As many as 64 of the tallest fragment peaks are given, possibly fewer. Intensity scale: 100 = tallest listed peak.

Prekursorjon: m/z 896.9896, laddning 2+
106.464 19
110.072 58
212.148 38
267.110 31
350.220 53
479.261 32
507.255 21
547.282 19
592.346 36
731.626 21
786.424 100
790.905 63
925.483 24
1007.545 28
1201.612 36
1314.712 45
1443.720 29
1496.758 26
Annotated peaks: 212.148 is y(2) +GK[Label:13C(6)15N(2)] | 786.424 is y(8) | 1201.612 is y(12) | 1314.712 is y(13) +L | 790.905 is y(15) 2+ +HE | 350.220 is b(3) +IVH | 479.261 is b(4) +E | 592.346 is b(5) +L | 1007.545 is b(9) | 267.110 is HE internal | 110.072 is imm. H
Top candidate: IVHELNTTVPTASFAGK[Label:13C(6)15N(2)]
Match probability: 90%
Mods: a heavy SILAC label on K17
Mass error: +2.0 ppm
Bonds covered: 6 of 16
Source protein: Protein MIX23 (MIX23, Q4VC31)
Protein's organism: Homo sapiens

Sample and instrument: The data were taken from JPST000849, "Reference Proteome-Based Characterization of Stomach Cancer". Taxon: Homo sapiens. The sample: strain: SNU-1; material: cells; health: stomach cancer; fraction: fraction 7. Protease used: trypsin. MS instrument: Q Exactive | fragmentation: HCD.